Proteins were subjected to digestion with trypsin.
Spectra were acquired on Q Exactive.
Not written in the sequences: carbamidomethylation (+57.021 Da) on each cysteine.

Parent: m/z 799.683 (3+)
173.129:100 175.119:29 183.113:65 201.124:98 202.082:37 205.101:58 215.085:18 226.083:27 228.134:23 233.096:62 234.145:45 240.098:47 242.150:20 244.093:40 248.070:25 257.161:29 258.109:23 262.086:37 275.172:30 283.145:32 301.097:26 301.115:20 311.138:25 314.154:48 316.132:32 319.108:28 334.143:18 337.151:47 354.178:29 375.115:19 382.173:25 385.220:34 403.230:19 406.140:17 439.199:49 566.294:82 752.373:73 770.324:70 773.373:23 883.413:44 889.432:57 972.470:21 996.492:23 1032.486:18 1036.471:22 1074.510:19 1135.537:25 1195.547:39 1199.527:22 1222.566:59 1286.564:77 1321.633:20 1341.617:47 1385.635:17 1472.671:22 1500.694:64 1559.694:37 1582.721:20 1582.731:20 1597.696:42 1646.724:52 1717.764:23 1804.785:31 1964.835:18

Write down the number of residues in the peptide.
It has 20 residues.

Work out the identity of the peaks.
275.172 y2
403.230 y3
566.294 y4
752.373 y5
889.432 y6
1036.471 y7
1199.527 y8
1286.564 y9
1385.635 y10
1472.671 y11
1559.694 y12
1646.724 y13
1717.764 y14
1804.785 y15
1964.835 y16
201.124 b2
257.161 y2-H2O
385.220 y3-H2O
972.470 y7-CH4SO
1135.537 y8-CH4SO
1222.566 y9-CH4SO
1321.633 y10-CH4SO
1582.731 y13-CH4SO
183.113 b2-H2O
314.154 b3-H2O
173.129 a2
301.097 int CSA-H2O
316.132 int TMT-H2O
319.108 int CSA
334.143 int TMT
406.140 int CSAS

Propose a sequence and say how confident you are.
VTMTCSASSSVSYM[+15.9949]HWYQQK
Estimated confidence: secure, 99%
Could also be: none close